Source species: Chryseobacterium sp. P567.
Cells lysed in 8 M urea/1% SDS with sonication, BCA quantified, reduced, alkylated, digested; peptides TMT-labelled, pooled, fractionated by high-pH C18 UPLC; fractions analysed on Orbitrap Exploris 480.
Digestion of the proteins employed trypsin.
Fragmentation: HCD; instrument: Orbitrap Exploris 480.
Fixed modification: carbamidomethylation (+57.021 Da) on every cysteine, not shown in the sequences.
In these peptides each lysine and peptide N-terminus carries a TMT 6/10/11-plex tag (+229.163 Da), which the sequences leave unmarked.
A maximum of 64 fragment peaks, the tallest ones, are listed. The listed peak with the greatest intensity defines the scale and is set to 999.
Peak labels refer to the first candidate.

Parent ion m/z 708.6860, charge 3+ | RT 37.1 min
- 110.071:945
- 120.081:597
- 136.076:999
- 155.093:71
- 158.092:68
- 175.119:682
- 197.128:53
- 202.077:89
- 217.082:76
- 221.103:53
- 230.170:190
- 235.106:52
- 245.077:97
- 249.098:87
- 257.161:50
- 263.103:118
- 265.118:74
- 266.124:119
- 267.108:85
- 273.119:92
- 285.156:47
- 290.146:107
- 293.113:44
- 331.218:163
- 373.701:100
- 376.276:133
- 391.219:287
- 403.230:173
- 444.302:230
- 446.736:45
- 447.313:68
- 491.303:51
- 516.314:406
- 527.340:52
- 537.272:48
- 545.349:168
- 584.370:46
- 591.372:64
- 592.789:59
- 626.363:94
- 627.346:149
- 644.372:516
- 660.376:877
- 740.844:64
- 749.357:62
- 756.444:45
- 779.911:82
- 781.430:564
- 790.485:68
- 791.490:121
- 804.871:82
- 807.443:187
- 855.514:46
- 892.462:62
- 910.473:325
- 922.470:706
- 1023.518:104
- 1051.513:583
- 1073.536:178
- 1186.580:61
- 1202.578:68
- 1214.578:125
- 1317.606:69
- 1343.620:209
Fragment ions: y1+ +R 175.119, y2+ +D 290.146, y3+ +L 403.230, y4+ +L 516.314, y5+ +Q 644.372, y6+ +H 781.430, y6++ 391.219, y7+ +E 910.473, y8+ +Y 1073.536, y8++ 537.272, y9+ +E 1202.578, y10+ +D 1317.606, b1+ +T 331.218, b2+ +I 444.302, b3+ +T 545.349, b4+ +D 660.376, b5+ +F 807.443, b6+ +D 922.470, b7+ +E 1051.513, b8+ +Y 1214.578, b9+ +E 1343.620, b10++ +H 740.844, b11++ +Q 804.871, y1-NH3+ 158.092, y2-NH3+ 273.119, y5-H2O+ 626.363, y5-NH3+ 627.346, y7-H2O+ 892.462, y7-H2O++ 446.736, y9-H2O++ 592.789, b3-H2O+ 527.340, a7+ 1023.518, a8+ 1186.580, internal TD 217.082, internal DF-CO 235.106, internal DE 245.077, internal EH-H2O 249.098, internal DF 263.103, internal EY-CO 265.118, internal HQ 266.124, internal EH 267.108, internal EY 293.113, imm. H 110.071, imm. F 120.081, imm. Y 136.076, cleaved tag 230.170
Putative peptide: TITDFDEYEHQLLDR [0.99]
Chemical formula: C91[13C]4H143N22[15N]O32 | Matched intensity: 90% | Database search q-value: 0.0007 | Protein: NADP-dependent malic enzyme (EU348_20275, A0A411DSP2) | Protein positions: 414-428 | Observed mass: 2123.036 Da